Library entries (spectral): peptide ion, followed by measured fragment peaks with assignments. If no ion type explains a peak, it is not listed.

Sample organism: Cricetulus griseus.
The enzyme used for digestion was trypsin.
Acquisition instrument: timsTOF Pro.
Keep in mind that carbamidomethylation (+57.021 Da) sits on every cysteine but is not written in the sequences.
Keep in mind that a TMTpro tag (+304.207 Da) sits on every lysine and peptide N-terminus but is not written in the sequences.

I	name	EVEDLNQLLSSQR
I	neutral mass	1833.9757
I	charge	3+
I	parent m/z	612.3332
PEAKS
175.118 ... 16 y1
390.211 ... 5 y3
406.264 ... 5 a1
434.258 ... 21 b1
477.241 ... 23 y4
505.327 ... 7 a2
533.324 ... 26 b2
573.298 ... 4 y5-NH3
590.326 ... 63 y5
662.369 ... 20 b3
703.408 ... 40 y6
759.379 ... 7 b4-H2O
777.393 ... 100 b4
814.439 ... 7 y7-NH3
831.469 ... 18 y7
890.484 ... 19 b5
945.515 ... 17 y8
1004.518 ... 5 b6
1132.585 ... 9 b7
How sure: 99%

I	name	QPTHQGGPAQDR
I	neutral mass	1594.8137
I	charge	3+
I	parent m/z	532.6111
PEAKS
110.072 ... 100 immonium H
305.216 ... 3 intact tag
401.185 ... 3 y3-NH3
405.275 ... 5 a1
418.212 ... 3 y3
433.272 ... 29 b1
505.766 ... 2 b7^2
586.296 ... 6 y5
613.365 ... 7 b3-H2O
631.373 ... 16 b3
643.310 ... 7 y6
700.337 ... 31 y7
811.369 ... 14 y8-NH3
828.396 ... 11 y8
965.462 ... 2 y9
1066.507 ... 3 y10
How sure: 99%